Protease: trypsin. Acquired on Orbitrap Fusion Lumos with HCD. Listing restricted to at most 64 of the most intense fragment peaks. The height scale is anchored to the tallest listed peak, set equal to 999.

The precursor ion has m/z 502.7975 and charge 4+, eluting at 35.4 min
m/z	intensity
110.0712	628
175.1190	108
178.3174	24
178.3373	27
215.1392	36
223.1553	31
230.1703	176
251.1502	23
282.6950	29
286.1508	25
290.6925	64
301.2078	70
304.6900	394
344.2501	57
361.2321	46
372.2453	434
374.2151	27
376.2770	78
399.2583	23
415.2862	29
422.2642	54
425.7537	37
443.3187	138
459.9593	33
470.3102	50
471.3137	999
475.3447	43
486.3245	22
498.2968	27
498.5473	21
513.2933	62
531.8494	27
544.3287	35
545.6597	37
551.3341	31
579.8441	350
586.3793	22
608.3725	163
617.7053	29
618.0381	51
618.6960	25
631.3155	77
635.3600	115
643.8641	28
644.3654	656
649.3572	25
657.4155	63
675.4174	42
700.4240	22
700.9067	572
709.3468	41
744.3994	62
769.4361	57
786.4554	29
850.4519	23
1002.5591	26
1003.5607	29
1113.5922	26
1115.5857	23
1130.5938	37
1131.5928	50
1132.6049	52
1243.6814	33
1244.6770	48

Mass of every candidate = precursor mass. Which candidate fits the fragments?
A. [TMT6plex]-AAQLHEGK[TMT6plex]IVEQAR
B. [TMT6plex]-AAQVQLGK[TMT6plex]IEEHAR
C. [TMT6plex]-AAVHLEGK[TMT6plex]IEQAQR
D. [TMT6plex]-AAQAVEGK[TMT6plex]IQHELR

Candidate C. Number of matched b and y ions: 5 for A, 3 for B, 20 for C and 3 for D.

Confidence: 99%
Marked peaks: 110.0712 (immonium H), 175.1190 (y1), 223.1553 (internal HL-CO), 230.1703 (cleaved tag), 251.1502 (internal HL), 286.1508 (y2-NH3), 301.2078 (b1), 304.6900 (b4^2+), 344.2501 (a2), 361.2321 (b5^2+), 372.2453 (b2), 374.2151 (y3), 415.2862 (internal GK[TMT6plex]), 422.2642 (b8^3+), 425.7537 (b6^2+), 443.3187 (a3), 459.9593 (b9^3+), 471.3137 (b3), 498.2968 (precursor-H2O^4+), 498.5473 (precursor-NH3^4+), 513.2933 (y11^3+), 544.3287 (internal EGK[TMT6plex]), 545.6597 (b11^3+), 551.3341 (y7^2+), 579.8441 (y8^2+), 608.3725 (b4), 631.3155 (y5), 635.3600 (y9-H2O^2+), 644.3654 (y9^2+), 657.4155 (internal LEGK[TMT6plex]), 700.9067 (y10^2+), 744.3994 (y6), 769.4361 (y11^2+)